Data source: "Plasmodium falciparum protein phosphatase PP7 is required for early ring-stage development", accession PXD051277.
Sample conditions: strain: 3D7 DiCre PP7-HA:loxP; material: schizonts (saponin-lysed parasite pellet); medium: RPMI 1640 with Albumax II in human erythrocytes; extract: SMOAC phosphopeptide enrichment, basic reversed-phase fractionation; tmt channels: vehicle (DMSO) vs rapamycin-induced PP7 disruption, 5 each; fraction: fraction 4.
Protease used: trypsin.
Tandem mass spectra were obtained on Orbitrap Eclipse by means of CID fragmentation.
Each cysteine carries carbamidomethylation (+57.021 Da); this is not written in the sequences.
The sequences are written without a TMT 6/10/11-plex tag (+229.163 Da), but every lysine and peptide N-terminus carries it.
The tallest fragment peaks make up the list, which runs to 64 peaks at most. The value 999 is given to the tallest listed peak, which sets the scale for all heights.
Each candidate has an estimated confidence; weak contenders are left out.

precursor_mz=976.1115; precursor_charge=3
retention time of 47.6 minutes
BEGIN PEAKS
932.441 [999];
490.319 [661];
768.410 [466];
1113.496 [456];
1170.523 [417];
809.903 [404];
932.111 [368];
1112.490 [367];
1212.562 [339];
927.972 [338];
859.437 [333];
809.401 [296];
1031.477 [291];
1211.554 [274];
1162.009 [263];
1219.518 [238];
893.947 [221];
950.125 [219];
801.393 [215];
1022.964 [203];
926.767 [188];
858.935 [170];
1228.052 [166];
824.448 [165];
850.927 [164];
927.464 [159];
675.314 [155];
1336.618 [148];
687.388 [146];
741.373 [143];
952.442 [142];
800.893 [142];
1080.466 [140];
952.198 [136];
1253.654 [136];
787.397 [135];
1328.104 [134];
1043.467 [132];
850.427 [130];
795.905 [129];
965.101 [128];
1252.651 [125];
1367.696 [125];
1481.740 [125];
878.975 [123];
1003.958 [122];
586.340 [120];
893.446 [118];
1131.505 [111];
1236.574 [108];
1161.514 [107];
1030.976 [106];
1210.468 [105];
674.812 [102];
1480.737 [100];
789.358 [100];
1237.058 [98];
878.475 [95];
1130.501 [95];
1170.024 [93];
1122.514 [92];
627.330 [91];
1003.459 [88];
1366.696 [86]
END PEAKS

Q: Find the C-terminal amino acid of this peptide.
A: Lysine (K)

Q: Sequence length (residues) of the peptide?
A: 20 residues.

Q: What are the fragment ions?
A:
mz,ion
490.319,y2 +NK
768.410,y4 +YD
1043.467,y6 +CD
1210.468,y7 +S[Phospho]
586.340,b3 +ENI
687.388,b4 +T
824.448,b5 +H
1252.651,b9
1366.696,b10 +N
1480.737,b11 +N
809.401,b12^2 +H
858.935,b13^2 +V
1112.490,y7-H3PO4
1211.554,y8-H3PO4
674.812,y9-H3PO4^2
800.893,b12-NH3^2
850.427,b13-NH3^2
893.446,b14-H3PO4^2
1030.976,b16-H3PO4^2
1170.024,b18-H3PO4^2
675.314,y9-H3PO4^2 iso1
801.393,b12-NH3^2 iso1
809.903,b12^2 iso1
850.927,b13-NH3^2 iso1
859.437,b13^2 iso1
893.947,b14-H3PO4^2 iso1
1113.496,y7-H3PO4 iso1
1212.562,y8-H3PO4 iso1
1253.654,b9 iso1
1367.696,b10 iso1
1481.740,b11 iso1

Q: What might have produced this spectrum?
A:
1. ENITHSNNINNHVS[Phospho]CDYDNK - firm